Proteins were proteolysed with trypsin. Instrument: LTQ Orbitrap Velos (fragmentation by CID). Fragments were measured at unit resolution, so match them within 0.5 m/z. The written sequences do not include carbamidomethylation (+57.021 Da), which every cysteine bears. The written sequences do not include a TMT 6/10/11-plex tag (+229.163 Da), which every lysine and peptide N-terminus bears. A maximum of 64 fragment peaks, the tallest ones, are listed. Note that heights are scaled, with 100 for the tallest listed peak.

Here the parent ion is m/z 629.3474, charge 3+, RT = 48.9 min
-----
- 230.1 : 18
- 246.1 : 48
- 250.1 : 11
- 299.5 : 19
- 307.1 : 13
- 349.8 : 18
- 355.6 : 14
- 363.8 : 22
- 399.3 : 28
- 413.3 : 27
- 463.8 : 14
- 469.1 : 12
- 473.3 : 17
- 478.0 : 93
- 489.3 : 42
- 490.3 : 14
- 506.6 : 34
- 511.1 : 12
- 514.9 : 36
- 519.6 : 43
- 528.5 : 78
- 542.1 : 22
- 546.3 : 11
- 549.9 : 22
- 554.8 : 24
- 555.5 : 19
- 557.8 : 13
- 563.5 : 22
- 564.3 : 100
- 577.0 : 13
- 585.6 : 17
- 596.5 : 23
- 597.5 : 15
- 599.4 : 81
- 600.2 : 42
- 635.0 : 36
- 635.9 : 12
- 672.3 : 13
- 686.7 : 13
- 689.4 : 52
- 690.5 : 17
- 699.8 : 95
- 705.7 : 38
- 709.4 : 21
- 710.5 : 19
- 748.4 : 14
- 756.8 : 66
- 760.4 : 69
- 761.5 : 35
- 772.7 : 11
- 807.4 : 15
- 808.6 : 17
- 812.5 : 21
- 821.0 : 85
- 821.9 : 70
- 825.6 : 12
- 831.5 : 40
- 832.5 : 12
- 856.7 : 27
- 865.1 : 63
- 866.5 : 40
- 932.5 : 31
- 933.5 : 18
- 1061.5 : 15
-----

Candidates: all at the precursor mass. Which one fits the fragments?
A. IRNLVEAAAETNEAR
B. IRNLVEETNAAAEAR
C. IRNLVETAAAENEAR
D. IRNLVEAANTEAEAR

IRNLVETAAAENEAR, labeled C. Series b and y, matched ions: 15 for A, 14 for B, 22 for C and 13 for D.

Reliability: near certain
Fragment assignments:
246.1	y(2)+ +AR
489.3	y(4)+ +NE
689.4	y(6)+ +AE
760.4	y(7)+ +A
831.5	y(8)+ +A
932.5	y(9)+ +T
1061.5	y(10)+ +E
772.7	y(14)++
363.8	b(4)++
825.6	b(5)+ +V
413.3	b(5)++
478.0	b(6)++ +E
528.5	b(7)++ +T
564.3	b(8)++ +A
599.4	b(9)++ +A
635.0	b(10)++ +A
699.8	b(11)++ +E
756.8	b(12)++ +N
821.0	b(13)++ +E
856.7	b(14)++ +A
672.3	y(6)-NH3+
596.5	b(3)-NH3+
808.6	b(5)-NH3+
554.8	b(8)-H2O++
490.3	y(4)+ isotope
690.5	y(6)+ isotope
761.5	y(7)+ isotope
832.5	y(8)+ isotope
933.5	y(9)+ isotope